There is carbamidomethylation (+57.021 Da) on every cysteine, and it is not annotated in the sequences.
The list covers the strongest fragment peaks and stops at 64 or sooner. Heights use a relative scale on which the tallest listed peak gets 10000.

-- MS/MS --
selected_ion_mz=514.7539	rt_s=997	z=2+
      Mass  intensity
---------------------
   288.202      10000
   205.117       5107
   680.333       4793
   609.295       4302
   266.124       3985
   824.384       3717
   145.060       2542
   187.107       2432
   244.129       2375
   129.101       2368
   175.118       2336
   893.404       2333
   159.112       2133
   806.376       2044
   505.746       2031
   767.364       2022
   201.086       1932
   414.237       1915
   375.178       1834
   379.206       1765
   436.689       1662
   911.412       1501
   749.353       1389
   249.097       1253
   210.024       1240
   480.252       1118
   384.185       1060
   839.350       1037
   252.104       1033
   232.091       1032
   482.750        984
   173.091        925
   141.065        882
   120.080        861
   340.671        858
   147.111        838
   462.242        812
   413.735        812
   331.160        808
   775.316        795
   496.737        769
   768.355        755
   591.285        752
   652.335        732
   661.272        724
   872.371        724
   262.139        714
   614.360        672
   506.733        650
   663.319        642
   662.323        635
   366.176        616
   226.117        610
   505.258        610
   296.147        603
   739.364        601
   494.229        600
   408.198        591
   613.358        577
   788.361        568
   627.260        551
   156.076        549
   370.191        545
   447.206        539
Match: HQLTEASGSV (0.99)
Elemental formula: C42H69N13O17; Theoretical neutral mass: 1027.4934 Da; Protein's organism: Caenorhabditis elegans; Precursor neutral mass: 1027.493 Da; Termini: one end was not made by the enzyme
Fragment ions: 205.117 = y2+ +SV; 262.139 = y3+ +G; 266.124 = b2+ +HQ; 379.206 = b3+ +L; 480.252 = b4+ +T; 609.295 = b5+ +E; 680.333 = b6+ +A; 340.671 = b6++; 767.364 = b7+ +S; 384.185 = b7++; 824.384 = b8+ +G; 911.412 = b9+ +S; 187.107 = y2-H2O+; 244.129 = y3-H2O+; 331.160 = y4-H2O+; 249.097 = b2-NH3+; 462.242 = b4-H2O+; 591.285 = b5-H2O+; 296.147 = b5-H2O++; 662.323 = b6-H2O+; 749.353 = b7-H2O+; 375.178 = b7-H2O++; 806.376 = b8-H2O+; 893.404 = b9-H2O+; 447.206 = b9-H2O++; 652.335 = a6+; 739.364 = a7+; 505.746 = precursor-H2O++; 145.060 = internal SG; 173.091 = internal EA-CO; 201.086 = internal EA; 232.091 = internal SGS

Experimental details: The sample material stems from Caenorhabditis elegans. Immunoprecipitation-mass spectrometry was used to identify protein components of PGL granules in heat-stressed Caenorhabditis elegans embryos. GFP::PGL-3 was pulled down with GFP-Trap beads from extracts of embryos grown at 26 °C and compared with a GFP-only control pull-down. Experimental condition: material: embryos; treatment: heat stress (26 °C); extract: GFP-Trap immunoprecipitation. Proteins were cut into peptides with trypsin. MS/MS on Orbitrap Exploris 480, fragmentation by HCD.